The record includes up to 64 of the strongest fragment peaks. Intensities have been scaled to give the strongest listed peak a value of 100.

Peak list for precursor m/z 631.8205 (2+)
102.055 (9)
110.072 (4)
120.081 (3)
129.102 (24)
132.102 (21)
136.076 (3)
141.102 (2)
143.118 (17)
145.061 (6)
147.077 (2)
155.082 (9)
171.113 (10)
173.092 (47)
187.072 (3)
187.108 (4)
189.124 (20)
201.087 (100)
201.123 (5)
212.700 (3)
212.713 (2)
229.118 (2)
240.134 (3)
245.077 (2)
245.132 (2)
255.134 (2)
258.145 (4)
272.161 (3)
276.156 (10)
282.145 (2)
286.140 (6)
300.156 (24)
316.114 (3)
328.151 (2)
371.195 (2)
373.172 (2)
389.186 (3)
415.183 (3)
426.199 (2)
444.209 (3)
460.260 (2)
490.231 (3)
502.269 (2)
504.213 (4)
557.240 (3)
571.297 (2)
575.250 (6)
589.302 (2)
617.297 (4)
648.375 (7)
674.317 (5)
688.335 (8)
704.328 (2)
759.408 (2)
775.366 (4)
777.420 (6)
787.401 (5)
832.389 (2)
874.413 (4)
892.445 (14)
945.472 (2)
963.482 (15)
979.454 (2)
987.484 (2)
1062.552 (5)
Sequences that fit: {"AEVADEKMLSGL": 0.99}
Modified residues: none; Matched intensity: 73%; Backbone bonds with an ion: 8 of 11; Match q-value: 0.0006; Protein's organism: Homo sapiens; Measured neutral mass: 1261.626 Da; Order not shown by the fragments: A1-E2, K7-L9
Peak identities:
102.055 → imm(E)
132.102 → y1
145.061 → int. SG
171.113 → y2-18
173.092 → a2
187.072 → int. AD
189.124 → y2
201.087 → b2
201.123 → int. LS
229.118 → int. EV
245.077 → int. DE
245.132 → int. ML
258.145 → y3-18
272.161 → a3
276.156 → y3
282.145 → b3-18
286.140 → int. VAD
300.156 → b3
316.114 → int. ADE
371.195 → b4
373.172 → int. DEK
389.186 → int. EKM
415.183 → int. EVAD
444.209 → int. ADEK
460.260 → int. KMLS
502.269 → y5-18
504.213 → int. DEKM
648.375 → y6
759.408 → y7-18
777.420 → y7
892.445 → y8
945.472 → y9-18
963.482 → y9
987.484 → b9
1062.552 → y10

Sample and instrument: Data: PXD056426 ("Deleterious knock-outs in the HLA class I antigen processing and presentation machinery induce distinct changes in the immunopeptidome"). Organism of origin: Homo sapiens. Sample conditions: strain: HAP1; material: cultured cells; extract: HLA class I immunopeptides (W6/32 immunoprecipitation). The peptides were measured without protease digestion. Mass spectrometer: Q Exactive HF. Fragmentation method: HCD.